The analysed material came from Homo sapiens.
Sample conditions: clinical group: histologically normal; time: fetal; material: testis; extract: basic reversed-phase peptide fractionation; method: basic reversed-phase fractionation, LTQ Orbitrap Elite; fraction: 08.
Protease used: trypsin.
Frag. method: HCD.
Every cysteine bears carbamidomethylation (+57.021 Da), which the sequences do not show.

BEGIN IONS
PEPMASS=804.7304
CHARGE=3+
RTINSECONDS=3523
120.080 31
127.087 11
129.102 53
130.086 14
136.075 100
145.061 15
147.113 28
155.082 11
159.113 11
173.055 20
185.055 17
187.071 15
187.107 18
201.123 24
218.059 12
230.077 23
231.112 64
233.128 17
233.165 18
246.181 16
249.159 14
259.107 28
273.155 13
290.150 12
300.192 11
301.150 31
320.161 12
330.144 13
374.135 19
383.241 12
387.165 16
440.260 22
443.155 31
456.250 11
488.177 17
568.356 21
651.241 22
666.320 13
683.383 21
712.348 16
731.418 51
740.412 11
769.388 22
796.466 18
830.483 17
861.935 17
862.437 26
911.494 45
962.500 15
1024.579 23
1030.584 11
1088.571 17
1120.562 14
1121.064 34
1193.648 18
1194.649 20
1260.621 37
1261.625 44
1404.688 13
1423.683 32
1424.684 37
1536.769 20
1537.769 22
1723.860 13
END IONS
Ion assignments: 147.113 y1, 731.418 y6, 830.483 y7, 1088.571 y9, 1260.621 y11, 1423.683 y12, 712.348 y12^2+, 1536.769 y13, 861.935 y15^2+, 1120.562 y20^2+, 173.055 b1, 230.077 b2, 129.102 y1-H2O, 130.086 y1-NH3, 145.061 a1, 300.192 int ISV, 440.260 int VPRS, 120.080 imm(F), 136.075 imm(Y), 862.437 y15^2+ M+1, 1121.064 y20^2+ M+1, 1261.625 y11 M+1, 1424.684 y12 M+1, 1537.769 y13 M+1
Sequence: [+43.0058]-EGPYSISVLYGDEEVPRSPFK
Conf.: confident
Runners-up: none
PTMs: carbamylation on the N-terminus
Chemical formula: C109H162N26O36
Calculated monoisotopic mass: 2411.1645 Da
Precursor mass error: +2.0 ppm
Bond coverage: 10 of 20
Species: Homo sapiens
Observed mass: 2411.169 Da